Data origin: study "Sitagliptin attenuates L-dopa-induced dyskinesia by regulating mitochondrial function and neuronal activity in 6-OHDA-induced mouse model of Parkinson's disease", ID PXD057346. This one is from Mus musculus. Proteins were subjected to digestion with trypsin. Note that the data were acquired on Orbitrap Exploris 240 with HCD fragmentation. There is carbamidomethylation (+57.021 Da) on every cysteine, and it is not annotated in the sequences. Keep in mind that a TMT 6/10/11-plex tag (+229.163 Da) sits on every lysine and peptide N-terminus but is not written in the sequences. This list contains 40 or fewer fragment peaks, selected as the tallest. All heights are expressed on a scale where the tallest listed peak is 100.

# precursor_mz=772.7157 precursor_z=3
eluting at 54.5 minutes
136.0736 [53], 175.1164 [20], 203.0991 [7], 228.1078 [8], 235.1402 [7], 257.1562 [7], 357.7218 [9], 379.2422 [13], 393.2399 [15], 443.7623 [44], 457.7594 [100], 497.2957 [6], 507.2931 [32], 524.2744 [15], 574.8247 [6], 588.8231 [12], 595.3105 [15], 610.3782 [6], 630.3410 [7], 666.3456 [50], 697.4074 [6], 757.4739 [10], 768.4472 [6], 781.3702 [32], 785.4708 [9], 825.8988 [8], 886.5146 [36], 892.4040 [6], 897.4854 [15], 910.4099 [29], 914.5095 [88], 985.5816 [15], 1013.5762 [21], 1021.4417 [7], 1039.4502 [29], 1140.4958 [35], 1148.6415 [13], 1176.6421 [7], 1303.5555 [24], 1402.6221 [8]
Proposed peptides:
1. RGAISAEVYTEEDAASYVR 99%
Formula: C97[13C]4H159N26[15N]O35; Calculated monoisotopic mass: 2315.1596 Da; Mass error: -14.8 ppm; Cleavages seen: 12 of 18; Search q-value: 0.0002; Taxon: Mus musculus; Order not fixed by the main ion series: R1-S5, S16-V18
Peaks accounted for:
136.0736 [53] [immonium Y], 175.1164 [20] [y1], 203.0991 [7] [?], 228.1078 [8] [?], 235.1402 [7] [?], 257.1562 [7] [y2-NH3], 357.7218 [9] [b5²⁺], 379.2422 [13] [?], 393.2399 [15] [b6²⁺], 443.7623 [44] [?], 457.7594 [100] [b7²⁺], 497.2957 [6] [b3-NH3], 507.2931 [32] [b8²⁺], 524.2744 [15] [y4], 574.8247 [6] [?], 588.8231 [12] [b9²⁺], 595.3105 [15] [y5], 610.3782 [6] [b4-NH3], 630.3410 [7] [b10-H2O²⁺], 666.3456 [50] [y6], 697.4074 [6] [b5-NH3], 757.4739 [10] [a6], 768.4472 [6] [b6-NH3], 781.3702 [32] [y7], 785.4708 [9] [b6], 825.8988 [8] [b13²⁺], 886.5146 [36] [a7], 892.4040 [6] [y8-H2O], 897.4854 [15] [b7-NH3], 910.4099 [29] [y8], 914.5095 [88] [b7], 985.5816 [15] [a8], 1013.5762 [21] [b8], 1021.4417 [7] [y9-H2O], 1039.4502 [29] [y9], 1140.4958 [35] [y10], 1148.6415 [13] [a9], 1176.6421 [7] [b9], 1303.5555 [24] [y11], 1402.6221 [8] [y12]